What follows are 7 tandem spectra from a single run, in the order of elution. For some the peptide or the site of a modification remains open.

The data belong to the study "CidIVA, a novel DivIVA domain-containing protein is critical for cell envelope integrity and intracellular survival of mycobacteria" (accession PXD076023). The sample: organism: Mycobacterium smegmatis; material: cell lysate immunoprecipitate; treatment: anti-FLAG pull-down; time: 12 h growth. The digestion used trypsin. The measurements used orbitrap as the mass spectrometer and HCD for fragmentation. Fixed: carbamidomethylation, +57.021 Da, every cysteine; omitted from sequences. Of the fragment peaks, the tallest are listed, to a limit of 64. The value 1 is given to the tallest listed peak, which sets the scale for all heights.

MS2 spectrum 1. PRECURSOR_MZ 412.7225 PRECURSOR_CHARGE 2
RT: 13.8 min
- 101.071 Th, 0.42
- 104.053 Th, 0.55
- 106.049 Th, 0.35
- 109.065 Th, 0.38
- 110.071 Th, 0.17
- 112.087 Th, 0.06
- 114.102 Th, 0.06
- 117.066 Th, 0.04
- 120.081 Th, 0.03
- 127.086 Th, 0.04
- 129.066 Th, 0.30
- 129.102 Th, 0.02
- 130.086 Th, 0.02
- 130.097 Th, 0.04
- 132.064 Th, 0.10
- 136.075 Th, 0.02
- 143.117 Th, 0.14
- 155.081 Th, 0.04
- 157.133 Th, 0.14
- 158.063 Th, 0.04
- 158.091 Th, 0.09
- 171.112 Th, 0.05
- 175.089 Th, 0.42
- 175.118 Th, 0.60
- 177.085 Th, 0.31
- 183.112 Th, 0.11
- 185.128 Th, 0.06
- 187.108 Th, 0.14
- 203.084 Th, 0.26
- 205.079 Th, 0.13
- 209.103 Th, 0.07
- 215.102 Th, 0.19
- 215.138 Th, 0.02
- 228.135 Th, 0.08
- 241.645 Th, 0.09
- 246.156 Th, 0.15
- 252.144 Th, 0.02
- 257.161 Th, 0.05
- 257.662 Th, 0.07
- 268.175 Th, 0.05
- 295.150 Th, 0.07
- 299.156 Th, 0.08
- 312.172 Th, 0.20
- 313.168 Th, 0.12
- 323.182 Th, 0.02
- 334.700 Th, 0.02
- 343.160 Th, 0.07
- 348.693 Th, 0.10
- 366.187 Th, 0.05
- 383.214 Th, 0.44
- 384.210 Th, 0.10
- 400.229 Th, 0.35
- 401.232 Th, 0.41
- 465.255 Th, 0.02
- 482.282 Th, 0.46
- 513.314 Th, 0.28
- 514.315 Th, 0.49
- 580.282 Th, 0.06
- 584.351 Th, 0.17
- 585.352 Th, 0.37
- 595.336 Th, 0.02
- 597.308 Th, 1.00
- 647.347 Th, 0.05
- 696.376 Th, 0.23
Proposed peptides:
* GAVDVAHR: firm, 99%
Peak annotations:
- 101.071 Th, 0.42 a2
- 104.053 Th, 0.55 ?
- 106.049 Th, 0.35 ?
- 109.065 Th, 0.38 ?
- 110.071 Th, 0.17 imm H
- 112.087 Th, 0.06 imm R-NH3
- 114.102 Th, 0.06 ?
- 117.066 Th, 0.04 ?
- 120.081 Th, 0.03 ?
- 127.086 Th, 0.04 ?
- 129.066 Th, 0.30 b2
- 129.102 Th, 0.02 ?
- 130.086 Th, 0.02 ?
- 130.097 Th, 0.04 ?
- 132.064 Th, 0.10 ?
- 136.075 Th, 0.02 ?
- 143.117 Th, 0.14 int. AV-CO
- 155.081 Th, 0.04 ?
- 157.133 Th, 0.14 ?
- 158.063 Th, 0.04 ?
- 158.091 Th, 0.09 y1-NH3
- 171.112 Th, 0.05 int. AV
- 175.089 Th, 0.42 ?
- 175.118 Th, 0.60 y1
- 177.085 Th, 0.31 ?
- 183.112 Th, 0.11 ?
- 185.128 Th, 0.06 ?
- 187.108 Th, 0.14 int. VD-CO
- 203.084 Th, 0.26 ?
- 205.079 Th, 0.13 ?
- 209.103 Th, 0.07 int. AH
- 215.102 Th, 0.19 int. VD
- 215.138 Th, 0.02 ?
- 228.135 Th, 0.08 b3
- 241.645 Th, 0.09 y4^2
- 246.156 Th, 0.15 ?
- 252.144 Th, 0.02 ?
- 257.161 Th, 0.05 ?
- 257.662 Th, 0.07 ?
- 268.175 Th, 0.05 ?
- 295.150 Th, 0.07 y2-NH3
- 299.156 Th, 0.08 y5^2
- 312.172 Th, 0.20 ?
- 313.168 Th, 0.12 ?
- 323.182 Th, 0.02 ?
- 334.700 Th, 0.02 ?
- 343.160 Th, 0.07 b4
- 348.693 Th, 0.10 y6^2
- 366.187 Th, 0.05 y3-NH3
- 383.214 Th, 0.44 y3
- 384.210 Th, 0.10 y7^2
- 400.229 Th, 0.35 ?
- 401.232 Th, 0.41 ?
- 465.255 Th, 0.02 y4-NH3
- 482.282 Th, 0.46 y4
- 513.314 Th, 0.28 ?
- 514.315 Th, 0.49 ?
- 580.282 Th, 0.06 y5-NH3
- 584.351 Th, 0.17 ?
- 585.352 Th, 0.37 ?
- 595.336 Th, 0.02 ?
- 597.308 Th, 1.00 y5
- 647.347 Th, 0.05 ?
- 696.376 Th, 0.23 y6

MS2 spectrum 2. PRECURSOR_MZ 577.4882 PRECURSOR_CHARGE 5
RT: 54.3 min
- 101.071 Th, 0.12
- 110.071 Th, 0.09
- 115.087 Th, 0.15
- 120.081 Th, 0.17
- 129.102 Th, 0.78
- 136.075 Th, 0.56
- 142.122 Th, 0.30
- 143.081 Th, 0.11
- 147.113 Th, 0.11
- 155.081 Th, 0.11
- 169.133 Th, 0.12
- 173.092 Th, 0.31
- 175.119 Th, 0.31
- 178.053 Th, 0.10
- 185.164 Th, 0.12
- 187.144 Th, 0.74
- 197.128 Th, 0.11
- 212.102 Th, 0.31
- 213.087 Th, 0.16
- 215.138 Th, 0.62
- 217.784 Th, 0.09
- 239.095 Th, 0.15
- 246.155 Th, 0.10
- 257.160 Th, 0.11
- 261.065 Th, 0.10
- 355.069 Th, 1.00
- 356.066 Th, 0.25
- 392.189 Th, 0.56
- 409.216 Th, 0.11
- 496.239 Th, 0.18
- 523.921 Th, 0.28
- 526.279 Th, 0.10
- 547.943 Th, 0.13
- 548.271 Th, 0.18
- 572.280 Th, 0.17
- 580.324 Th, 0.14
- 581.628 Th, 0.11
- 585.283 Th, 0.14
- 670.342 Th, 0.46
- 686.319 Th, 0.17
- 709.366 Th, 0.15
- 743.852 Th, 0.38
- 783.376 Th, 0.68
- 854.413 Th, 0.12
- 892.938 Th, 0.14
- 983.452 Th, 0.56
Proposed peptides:
* ITPAGLKESHPHDVAM(ox)TVEAPNYYAR: good, 90%
Peak annotations:
- 101.071 Th, 0.12 ?
- 110.071 Th, 0.09 imm H
- 115.087 Th, 0.15 ?
- 120.081 Th, 0.17 ?
- 129.102 Th, 0.78 ?
- 136.075 Th, 0.56 imm Y
- 142.122 Th, 0.30 ?
- 143.081 Th, 0.11 ?
- 147.113 Th, 0.11 ?
- 155.081 Th, 0.11 ?
- 169.133 Th, 0.12 ?
- 173.092 Th, 0.31 ?
- 175.119 Th, 0.31 y1
- 178.053 Th, 0.10 ?
- 185.164 Th, 0.12 ?
- 187.144 Th, 0.74 a2
- 197.128 Th, 0.11 b2-H2O
- 212.102 Th, 0.31 int. PN
- 213.087 Th, 0.16 ?
- 215.138 Th, 0.62 b2
- 217.784 Th, 0.09 ?
- 239.095 Th, 0.15 ?
- 246.155 Th, 0.10 y2
- 257.160 Th, 0.11 ?
- 261.065 Th, 0.10 ?
- 355.069 Th, 1.00 ?
- 356.066 Th, 0.25 ?
- 392.189 Th, 0.56 y6^2
- 409.216 Th, 0.11 y3
- 496.239 Th, 0.18 ?
- 523.921 Th, 0.28 ?
- 526.279 Th, 0.10 ?
- 547.943 Th, 0.13 ?
- 548.271 Th, 0.18 ?
- 572.280 Th, 0.17 y4
- 580.324 Th, 0.14 ?
- 581.628 Th, 0.11 ?
- 585.283 Th, 0.14 ?
- 670.342 Th, 0.46 ?
- 686.319 Th, 0.17 y5
- 709.366 Th, 0.15 ?
- 743.852 Th, 0.38 ?
- 783.376 Th, 0.68 y6
- 854.413 Th, 0.12 y7
- 892.938 Th, 0.14 b17-NH3^2
- 983.452 Th, 0.56 y8

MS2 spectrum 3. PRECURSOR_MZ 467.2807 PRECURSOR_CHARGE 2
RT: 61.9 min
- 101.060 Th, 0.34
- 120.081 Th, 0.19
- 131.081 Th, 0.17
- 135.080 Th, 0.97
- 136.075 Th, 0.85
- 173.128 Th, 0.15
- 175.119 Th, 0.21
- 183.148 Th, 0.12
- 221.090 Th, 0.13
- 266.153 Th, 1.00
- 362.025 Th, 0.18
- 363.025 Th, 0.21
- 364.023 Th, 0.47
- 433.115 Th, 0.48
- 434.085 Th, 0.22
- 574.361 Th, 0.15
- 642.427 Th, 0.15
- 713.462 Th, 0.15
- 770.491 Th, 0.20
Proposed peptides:
* YGAAGLLLR: good, 85%
Peak annotations:
- 101.060 Th, 0.34 ?
- 120.081 Th, 0.19 ?
- 131.081 Th, 0.17 ?
- 135.080 Th, 0.97 ?
- 136.075 Th, 0.85 imm Y
- 173.128 Th, 0.15 ?
- 175.119 Th, 0.21 y1
- 183.148 Th, 0.12 ?
- 221.090 Th, 0.13 b2
- 266.153 Th, 1.00 ?
- 362.025 Th, 0.18 ?
- 363.025 Th, 0.21 ?
- 364.023 Th, 0.47 ?
- 433.115 Th, 0.48 ?
- 434.085 Th, 0.22 ?
- 574.361 Th, 0.15 ?
- 642.427 Th, 0.15 y6
- 713.462 Th, 0.15 y7
- 770.491 Th, 0.20 y8

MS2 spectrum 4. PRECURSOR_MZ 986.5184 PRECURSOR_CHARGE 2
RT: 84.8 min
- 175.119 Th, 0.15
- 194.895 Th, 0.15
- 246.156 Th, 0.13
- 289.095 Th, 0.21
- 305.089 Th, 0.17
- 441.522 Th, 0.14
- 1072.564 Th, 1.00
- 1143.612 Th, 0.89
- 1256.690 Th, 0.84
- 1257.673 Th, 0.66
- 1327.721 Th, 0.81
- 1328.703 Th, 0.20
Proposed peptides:
* VSGCQLALAGDNAATLALAR: good, 90%
Peak annotations:
- 175.119 Th, 0.15 y1
- 194.895 Th, 0.15 ?
- 246.156 Th, 0.13 y2
- 289.095 Th, 0.21 int. CQ
- 305.089 Th, 0.17 int. SGC
- 441.522 Th, 0.14 ?
- 1072.564 Th, 1.00 y11
- 1143.612 Th, 0.89 y12
- 1256.690 Th, 0.84 y13
- 1257.673 Th, 0.66 ?
- 1327.721 Th, 0.81 y14
- 1328.703 Th, 0.20 ?

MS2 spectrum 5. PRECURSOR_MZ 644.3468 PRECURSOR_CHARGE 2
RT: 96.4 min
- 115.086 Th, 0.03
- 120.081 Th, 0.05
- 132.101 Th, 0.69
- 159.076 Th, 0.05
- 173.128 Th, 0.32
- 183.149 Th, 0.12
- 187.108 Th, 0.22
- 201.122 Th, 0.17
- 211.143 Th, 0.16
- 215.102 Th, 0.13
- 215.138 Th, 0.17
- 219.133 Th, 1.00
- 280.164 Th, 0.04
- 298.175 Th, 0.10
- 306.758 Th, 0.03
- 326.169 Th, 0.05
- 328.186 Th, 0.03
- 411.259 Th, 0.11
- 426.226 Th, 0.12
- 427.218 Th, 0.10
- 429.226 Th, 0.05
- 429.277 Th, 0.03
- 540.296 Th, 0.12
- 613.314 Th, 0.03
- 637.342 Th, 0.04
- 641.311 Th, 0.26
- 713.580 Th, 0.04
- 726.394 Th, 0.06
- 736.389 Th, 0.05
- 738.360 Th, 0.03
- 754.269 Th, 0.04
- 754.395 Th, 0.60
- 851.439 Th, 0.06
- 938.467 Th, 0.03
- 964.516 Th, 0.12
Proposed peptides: unknown

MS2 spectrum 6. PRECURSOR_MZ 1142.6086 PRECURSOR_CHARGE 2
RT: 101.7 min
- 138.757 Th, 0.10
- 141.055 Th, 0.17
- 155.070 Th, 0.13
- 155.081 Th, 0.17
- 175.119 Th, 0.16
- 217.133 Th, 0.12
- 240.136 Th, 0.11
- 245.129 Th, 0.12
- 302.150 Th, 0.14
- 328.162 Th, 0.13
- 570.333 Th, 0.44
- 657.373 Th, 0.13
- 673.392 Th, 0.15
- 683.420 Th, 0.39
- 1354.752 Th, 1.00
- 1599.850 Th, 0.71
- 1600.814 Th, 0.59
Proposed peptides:
* AGAAGPFLGSTPFAQIDLPQVAR: good, 90%
Peak annotations:
- 138.757 Th, 0.10 ?
- 141.055 Th, 0.17 ?
- 155.070 Th, 0.13 ?
- 155.081 Th, 0.17 int. GP
- 175.119 Th, 0.16 y1
- 217.133 Th, 0.12 int. PF-CO
- 240.136 Th, 0.11 ?
- 245.129 Th, 0.12 int. PF
- 302.150 Th, 0.14 int. GPF
- 328.162 Th, 0.13 b5
- 570.333 Th, 0.44 y5
- 657.373 Th, 0.13 ?
- 673.392 Th, 0.15 ?
- 683.420 Th, 0.39 y6
- 1354.752 Th, 1.00 y12
- 1599.850 Th, 0.71 y15
- 1600.814 Th, 0.59 ?

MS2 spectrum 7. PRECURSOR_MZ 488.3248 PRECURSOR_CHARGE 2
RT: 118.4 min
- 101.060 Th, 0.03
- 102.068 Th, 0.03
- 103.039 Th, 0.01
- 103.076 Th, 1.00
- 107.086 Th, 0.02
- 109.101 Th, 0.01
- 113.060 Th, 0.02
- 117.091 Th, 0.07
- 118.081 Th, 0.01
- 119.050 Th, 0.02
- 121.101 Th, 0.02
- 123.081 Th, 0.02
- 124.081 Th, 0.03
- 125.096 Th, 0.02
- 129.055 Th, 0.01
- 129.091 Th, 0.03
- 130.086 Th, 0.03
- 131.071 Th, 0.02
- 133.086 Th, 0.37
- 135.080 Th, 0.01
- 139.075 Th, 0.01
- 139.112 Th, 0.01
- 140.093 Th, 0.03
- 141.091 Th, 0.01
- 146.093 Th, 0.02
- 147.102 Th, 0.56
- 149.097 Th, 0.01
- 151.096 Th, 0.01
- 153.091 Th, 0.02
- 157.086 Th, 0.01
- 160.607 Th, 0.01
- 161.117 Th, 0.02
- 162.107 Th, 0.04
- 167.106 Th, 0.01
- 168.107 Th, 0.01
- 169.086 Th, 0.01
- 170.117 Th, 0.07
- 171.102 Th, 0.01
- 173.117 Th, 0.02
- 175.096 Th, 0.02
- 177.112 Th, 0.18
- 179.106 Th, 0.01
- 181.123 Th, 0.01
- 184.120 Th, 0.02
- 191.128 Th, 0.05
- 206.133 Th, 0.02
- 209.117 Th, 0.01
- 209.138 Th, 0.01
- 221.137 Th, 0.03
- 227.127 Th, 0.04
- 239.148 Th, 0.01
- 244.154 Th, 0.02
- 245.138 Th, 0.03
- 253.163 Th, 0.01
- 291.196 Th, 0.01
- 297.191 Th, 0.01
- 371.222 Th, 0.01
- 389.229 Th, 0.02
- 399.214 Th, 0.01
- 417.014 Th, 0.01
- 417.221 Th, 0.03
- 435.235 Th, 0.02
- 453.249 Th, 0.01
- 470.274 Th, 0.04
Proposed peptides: none found